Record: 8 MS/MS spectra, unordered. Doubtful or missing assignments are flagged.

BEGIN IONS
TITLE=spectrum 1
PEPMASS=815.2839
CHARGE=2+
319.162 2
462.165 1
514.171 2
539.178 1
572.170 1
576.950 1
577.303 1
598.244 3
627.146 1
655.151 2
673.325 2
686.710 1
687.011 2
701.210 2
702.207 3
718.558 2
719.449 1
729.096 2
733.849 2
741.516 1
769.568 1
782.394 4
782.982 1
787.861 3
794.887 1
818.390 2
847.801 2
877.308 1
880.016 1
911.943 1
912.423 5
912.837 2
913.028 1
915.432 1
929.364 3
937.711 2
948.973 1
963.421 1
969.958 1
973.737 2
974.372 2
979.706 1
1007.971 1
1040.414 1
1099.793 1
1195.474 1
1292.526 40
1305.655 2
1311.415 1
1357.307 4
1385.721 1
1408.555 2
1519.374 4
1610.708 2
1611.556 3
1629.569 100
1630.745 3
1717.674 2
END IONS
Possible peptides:
1. C[Cysteinyl]DPHEATC[Carbamidomethyl]YDDGK	tentative
Annotation:
319.16,y3
929.36,y8
1195.47,y10
598.24,y10²⁺
1292.53,y11
572.17,b4
701.21,b5
1311.42,b10
1040.41,y9-H2O
1629.57,precursor
462.17,int EATC[Carbamidomethyl]

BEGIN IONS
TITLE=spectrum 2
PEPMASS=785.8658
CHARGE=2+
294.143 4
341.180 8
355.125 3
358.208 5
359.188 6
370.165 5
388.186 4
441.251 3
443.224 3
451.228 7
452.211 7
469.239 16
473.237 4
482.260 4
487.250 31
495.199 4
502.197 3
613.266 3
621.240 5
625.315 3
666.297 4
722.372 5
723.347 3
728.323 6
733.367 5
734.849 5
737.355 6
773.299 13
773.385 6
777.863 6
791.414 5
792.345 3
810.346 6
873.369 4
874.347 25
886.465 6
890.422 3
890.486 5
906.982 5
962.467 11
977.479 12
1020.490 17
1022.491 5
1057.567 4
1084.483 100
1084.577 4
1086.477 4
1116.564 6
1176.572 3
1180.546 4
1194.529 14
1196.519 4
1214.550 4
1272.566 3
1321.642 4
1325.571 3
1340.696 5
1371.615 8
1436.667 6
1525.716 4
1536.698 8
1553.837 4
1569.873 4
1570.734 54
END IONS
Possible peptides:
1. VTGTQPITC[Carbamidomethyl]TW[Dioxidation]M[Oxidation]K	good
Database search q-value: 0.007 | Protein match: Myosin light chain kinase, smooth muscle (MYLK, Q15746) | Location: 1261-1273
Annotation:
613.27,y4
773.30,y5
874.35,y6
1084.48,y8
359.19,b4
487.25,b5
495.20,y3-NH3
810.35,y6-CH4SO
1020.49,y8-CH4SO
1194.53,y9-H2O
341.18,b4-H2O
469.24,b5-H2O
1570.73,precursor
388.19,int TGTQ

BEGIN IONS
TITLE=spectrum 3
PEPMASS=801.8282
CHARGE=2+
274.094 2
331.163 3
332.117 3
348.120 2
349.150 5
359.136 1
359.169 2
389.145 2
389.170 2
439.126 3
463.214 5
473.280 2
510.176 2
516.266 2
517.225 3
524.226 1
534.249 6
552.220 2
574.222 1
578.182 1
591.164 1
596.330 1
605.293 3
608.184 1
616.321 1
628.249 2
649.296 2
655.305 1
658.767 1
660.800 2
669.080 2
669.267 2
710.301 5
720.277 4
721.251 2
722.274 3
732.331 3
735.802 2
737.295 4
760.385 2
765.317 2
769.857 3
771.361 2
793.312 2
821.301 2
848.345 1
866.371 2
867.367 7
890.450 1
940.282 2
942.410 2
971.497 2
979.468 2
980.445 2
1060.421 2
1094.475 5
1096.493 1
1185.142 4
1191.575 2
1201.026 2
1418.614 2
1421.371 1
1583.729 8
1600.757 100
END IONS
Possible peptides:
1. GQYC[Carbamidomethyl]DIC[Carbamidomethyl]TAANSN[Deamidated]K	tentative
2. GQYC[Carbamidomethyl]DIC[Carbamidomethyl]TAAN[Deamidated]SNK	tentative
The doubt is over which residue is modified.
Protein match: Laminin subunit alpha-5 (LAMA5, O15230) | Location: 100-113
Annotation, taking the likeliest candidate:
463.21,y4
534.25,y5
605.29,y6
866.37,y8
979.47,y9
1094.48,y10
349.15,b3
737.30,b6
331.16,y3-H2O
517.23,y5-NH3
848.35,y8-H2O
720.28,b6-NH3
793.31,precursor-NH3²⁺

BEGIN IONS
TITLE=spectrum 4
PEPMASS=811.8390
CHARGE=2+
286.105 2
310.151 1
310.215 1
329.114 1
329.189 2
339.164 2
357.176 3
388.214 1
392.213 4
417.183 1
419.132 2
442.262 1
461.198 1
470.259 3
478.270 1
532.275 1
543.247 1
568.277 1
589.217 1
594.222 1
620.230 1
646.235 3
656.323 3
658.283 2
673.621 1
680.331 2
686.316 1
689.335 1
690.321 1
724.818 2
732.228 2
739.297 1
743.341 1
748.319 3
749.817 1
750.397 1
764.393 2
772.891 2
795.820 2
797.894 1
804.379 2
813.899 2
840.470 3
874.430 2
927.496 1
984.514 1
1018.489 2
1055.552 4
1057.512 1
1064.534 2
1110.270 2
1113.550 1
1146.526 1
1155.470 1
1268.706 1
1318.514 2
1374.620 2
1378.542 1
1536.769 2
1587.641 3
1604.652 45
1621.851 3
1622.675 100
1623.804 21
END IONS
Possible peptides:
1. QWC[Carbamidomethyl]NC[Carbamidomethyl]AFLESSAK and a sodium ion in place of a proton (+21.982 Da), position not fixed by the fragments	tentative
Annotation:
392.21,y4
543.25,y5
656.32,y6
874.43,y8
589.22,b4
1318.51,b10
739.30,y12-NH3²⁺
732.23,b5-NH3
1622.68,precursor

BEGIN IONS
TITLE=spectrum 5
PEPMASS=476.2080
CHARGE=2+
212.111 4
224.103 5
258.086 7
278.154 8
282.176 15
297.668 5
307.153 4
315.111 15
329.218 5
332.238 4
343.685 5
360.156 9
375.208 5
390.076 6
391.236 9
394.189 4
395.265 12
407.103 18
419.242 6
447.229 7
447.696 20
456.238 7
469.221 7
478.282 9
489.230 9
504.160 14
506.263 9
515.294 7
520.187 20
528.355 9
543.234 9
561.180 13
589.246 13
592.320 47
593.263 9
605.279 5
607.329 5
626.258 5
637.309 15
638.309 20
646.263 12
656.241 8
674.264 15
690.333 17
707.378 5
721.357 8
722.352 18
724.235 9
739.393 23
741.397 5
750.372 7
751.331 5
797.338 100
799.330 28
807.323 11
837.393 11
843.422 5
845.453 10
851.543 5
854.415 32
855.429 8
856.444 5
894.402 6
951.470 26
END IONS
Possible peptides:
1. GPC[Carbamidomethyl]MDIMK	firm
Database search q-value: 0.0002 | Protein match: cAMP-dependent protein kinase type II-alpha regulatory subunit (PRKAR2A, P13861) | Location: 372-379 | Specificity: one end was not made by the enzyme
Annotation:
278.15,y2
391.24,y3
506.26,y4
637.31,y5
797.34,y6
894.40,y7
447.70,y7²⁺
315.11,b3
561.18,b5
674.26,b6
489.23,y4-NH3
656.24,b6-H2O
360.16,int MDI
407.10,int C[Carbamidomethyl]MD
504.16,int PC[Carbamidomethyl]MD
520.19,int C[Carbamidomethyl]MDI

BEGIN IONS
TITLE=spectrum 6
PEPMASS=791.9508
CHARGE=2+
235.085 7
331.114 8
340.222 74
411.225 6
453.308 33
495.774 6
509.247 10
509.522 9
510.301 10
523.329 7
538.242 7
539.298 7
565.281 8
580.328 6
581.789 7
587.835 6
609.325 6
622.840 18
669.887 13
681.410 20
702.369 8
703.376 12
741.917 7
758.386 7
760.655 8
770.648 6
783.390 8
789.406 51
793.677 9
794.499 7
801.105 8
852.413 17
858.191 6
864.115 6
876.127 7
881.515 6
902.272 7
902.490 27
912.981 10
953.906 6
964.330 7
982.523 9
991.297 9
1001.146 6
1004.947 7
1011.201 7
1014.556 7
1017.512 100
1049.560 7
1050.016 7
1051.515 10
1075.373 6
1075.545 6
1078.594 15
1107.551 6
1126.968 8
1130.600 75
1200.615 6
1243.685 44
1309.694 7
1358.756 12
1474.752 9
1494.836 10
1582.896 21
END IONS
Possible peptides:
1. [Delta:H(2)C(2)]-SLILLDLSYNHLR	good
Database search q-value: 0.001 | Protein match: Fibromodulin (FMOD, Q06828) | Location: 224-236
Annotation:
539.30,y4
702.37,y5
789.41,y6
902.49,y7
1017.51,y8
1130.60,y9
1243.69,y10
340.22,b3
453.31,b4
681.41,b6
794.50,b7
669.89,y11-H2O²⁺
1582.90,precursor

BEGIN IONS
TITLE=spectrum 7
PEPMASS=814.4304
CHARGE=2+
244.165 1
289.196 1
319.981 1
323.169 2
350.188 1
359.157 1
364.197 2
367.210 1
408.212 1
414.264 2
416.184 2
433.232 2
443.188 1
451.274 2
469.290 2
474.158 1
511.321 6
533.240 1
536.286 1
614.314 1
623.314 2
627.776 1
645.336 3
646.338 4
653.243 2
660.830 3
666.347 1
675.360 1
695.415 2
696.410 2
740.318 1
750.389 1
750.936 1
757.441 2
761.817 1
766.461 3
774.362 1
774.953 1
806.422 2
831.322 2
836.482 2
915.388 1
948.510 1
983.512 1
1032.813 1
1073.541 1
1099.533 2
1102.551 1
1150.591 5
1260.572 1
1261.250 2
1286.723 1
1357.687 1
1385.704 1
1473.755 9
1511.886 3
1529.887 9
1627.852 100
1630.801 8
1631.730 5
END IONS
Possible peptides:
1. KRPSLPSS[Phospho]PSPGLPK	fair
Annotation:
244.17,y2
414.26,y4
511.32,y5
695.42,y7
750.39,y14²⁺
469.29,b4
766.46,b7
948.51,y10-H3PO4
451.27,b4-H2O
1099.53,b10-H2O
1286.72,b13-H3PO4
1627.85,precursor

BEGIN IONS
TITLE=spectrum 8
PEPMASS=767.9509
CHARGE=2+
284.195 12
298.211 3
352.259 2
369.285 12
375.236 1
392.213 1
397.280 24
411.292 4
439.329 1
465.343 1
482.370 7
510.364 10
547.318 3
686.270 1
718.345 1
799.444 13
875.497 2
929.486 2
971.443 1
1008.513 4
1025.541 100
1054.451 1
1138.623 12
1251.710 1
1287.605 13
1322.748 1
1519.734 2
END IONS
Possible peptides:
1. LVALIPEPSAQQLR	good
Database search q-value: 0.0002 | Protein match: Apolipoprotein B-100 (APOB, P04114) | Location: 414-427 | Specificity: one end was not made by the enzyme
Annotation:
799.44,y7
1025.54,y9
1138.62,y10
1251.71,y11
1322.75,y12
284.20,b3
397.28,b4
510.36,b5
1008.51,y9-NH3
369.29,a4
482.37,a5
298.21,int ALI

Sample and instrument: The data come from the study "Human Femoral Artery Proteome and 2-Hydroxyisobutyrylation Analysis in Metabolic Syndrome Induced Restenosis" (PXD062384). Species: Homo sapiens. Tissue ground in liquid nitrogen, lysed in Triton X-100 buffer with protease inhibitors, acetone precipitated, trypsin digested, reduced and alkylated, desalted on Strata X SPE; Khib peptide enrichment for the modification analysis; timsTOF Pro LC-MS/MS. Protease: trypsin. Instrument for these spectra: timsTOF Pro. Peaks come from MaxQuant's processed lists, in which most multiply charged fragments are given as 1+.